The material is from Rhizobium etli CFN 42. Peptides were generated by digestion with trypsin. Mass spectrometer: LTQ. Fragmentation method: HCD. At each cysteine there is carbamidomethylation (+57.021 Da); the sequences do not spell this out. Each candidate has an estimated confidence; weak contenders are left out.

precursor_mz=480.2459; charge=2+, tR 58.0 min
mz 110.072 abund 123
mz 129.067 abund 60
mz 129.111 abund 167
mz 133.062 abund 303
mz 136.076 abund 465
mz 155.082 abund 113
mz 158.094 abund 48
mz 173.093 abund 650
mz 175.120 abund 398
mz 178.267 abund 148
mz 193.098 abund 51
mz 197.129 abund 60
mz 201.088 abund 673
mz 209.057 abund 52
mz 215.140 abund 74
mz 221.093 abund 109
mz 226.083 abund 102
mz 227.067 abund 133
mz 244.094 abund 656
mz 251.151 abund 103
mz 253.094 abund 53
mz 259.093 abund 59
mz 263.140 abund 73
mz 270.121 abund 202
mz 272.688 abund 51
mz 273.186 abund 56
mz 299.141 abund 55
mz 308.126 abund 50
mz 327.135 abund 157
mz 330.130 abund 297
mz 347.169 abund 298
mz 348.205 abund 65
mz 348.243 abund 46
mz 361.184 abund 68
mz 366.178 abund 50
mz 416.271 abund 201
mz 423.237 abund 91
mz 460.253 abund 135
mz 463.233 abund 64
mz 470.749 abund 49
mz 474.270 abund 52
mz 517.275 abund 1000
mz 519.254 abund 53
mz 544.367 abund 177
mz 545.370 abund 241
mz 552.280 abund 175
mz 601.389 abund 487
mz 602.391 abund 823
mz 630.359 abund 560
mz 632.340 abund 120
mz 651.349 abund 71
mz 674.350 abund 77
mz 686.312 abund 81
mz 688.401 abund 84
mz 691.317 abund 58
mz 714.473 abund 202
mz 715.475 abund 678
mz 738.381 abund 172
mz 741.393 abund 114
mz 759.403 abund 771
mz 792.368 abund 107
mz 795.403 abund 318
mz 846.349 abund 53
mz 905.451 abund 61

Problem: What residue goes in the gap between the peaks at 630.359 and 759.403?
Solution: It works out to 129.044, which fits glutamate (E) (residue mass 129.043).

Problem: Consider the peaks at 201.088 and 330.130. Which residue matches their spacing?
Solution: Taking the difference yields 129.042, in agreement with glutamate (E), residue mass 129.043.

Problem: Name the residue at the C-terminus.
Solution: That is arginine (R).

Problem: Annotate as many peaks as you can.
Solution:
175.120,y1 +R
347.169,y3 +GD
460.253,y4 +L
517.275,y5 +G
630.359,y6 +L
759.403,y7 +E
201.088,b2 +AE
330.130,b3 +E
158.094,y1-NH3
741.393,y7-H2O
173.093,a2

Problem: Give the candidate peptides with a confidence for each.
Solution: AEELGLGDR
Posterior probability: 99%
Next best: none close